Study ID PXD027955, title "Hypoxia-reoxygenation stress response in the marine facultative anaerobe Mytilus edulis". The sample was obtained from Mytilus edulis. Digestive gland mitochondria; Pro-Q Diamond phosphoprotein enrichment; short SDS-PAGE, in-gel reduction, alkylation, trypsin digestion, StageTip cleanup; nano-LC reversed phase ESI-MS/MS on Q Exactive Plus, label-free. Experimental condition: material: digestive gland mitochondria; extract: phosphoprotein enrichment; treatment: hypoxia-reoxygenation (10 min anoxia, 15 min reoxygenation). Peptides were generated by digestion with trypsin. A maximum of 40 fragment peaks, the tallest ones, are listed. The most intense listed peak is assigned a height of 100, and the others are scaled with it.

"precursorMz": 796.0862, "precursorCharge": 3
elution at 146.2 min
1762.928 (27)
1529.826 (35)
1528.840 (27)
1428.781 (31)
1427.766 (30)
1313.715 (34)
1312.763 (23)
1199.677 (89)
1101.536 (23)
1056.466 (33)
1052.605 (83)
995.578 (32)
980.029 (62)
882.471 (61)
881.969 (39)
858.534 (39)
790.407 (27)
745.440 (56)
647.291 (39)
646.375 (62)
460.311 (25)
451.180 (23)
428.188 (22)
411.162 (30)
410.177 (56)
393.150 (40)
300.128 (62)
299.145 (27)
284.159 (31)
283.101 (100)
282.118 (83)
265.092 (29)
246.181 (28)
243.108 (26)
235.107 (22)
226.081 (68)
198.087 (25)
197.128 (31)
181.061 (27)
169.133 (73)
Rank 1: QNGQPVSFTDIFGHLVGETLVK 99%
Modifications: none
Monoisotopic mass: 2385.2329 Da
Intensity explained: 83%
Bonds covered: 15 of 21
From protein: Phospholipase A2 (MEDL_16786, A0A8S3R3C6)
Residues: 339-360
Protein's organism: Mytilus edulis
Residues the ladder does not order: Q1-N2, P5-V6, S7-F8, G17-E18, T19-L20, V21-K22
Identified fragments: 169.133 is internal PV-CO | 197.128 is internal PV | 226.081 is b2-NH3 | 235.107 is internal SF | 243.108 is b2 | 246.181 is y2 | 282.118 is b3-H2O | 283.101 is b3-NH3 | 284.159 is internal PVS | 300.128 is b3 | 410.177 is b4-H2O | 411.162 is b4-NH3 | 428.188 is b4 | 451.180 is internal SFTD | 460.311 is y4 | 646.375 is y6 | 745.440 is y7 | 790.407 is precursor-NH3+++ | 858.534 is y8 | 881.969 is y16++ | 882.471 is y16++ iso1 | 980.029 is y18++ | 995.578 is y9 | 1052.605 is y10 | 1056.466 is b10-H2O | 1199.677 is y11 | 1312.763 is y12 | 1427.766 is y13 | 1428.781 is y13 iso1 | 1528.840 is y14 | 1762.928 is y16